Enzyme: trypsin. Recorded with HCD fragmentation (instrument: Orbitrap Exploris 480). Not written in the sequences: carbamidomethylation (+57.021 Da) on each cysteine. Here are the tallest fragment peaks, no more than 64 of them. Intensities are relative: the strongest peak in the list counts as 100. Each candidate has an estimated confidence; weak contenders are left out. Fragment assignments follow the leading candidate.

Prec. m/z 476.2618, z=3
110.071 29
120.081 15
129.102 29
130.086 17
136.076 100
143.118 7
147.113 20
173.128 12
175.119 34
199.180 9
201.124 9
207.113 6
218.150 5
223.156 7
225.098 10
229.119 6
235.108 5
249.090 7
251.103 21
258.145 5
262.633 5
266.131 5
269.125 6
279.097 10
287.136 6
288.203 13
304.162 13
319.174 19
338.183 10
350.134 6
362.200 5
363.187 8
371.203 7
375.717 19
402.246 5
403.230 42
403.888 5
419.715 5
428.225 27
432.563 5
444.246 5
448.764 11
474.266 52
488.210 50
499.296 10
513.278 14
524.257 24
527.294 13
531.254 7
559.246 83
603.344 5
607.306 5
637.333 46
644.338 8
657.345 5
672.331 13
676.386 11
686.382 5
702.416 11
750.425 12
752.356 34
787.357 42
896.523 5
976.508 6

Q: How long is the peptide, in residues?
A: Number of residues: 12.

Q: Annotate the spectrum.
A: y1 at 147.113; y3 at 363.187; y6 at 676.386; y8 at 976.508; y11 2+ at 657.345; b2 at 201.124; b3 at 338.183; b7 2+ at 419.715; y1-H2O at 129.102; y1-NH3 at 130.086; y2-H2O at 258.145; a2 at 173.128; imm H at 110.071; imm Y at 136.076

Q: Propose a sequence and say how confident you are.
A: LSHIYHSILSEK, very high
Likely interfering peptide: SREDAIDYAVER [z=3] - y1 at 175.119; y2 at 304.162; y3 at 403.230; y4 at 474.266; b4 at 488.210; b5 at 559.246; y5 at 637.333; b6 at 672.331; y6 at 752.356; b7 at 787.357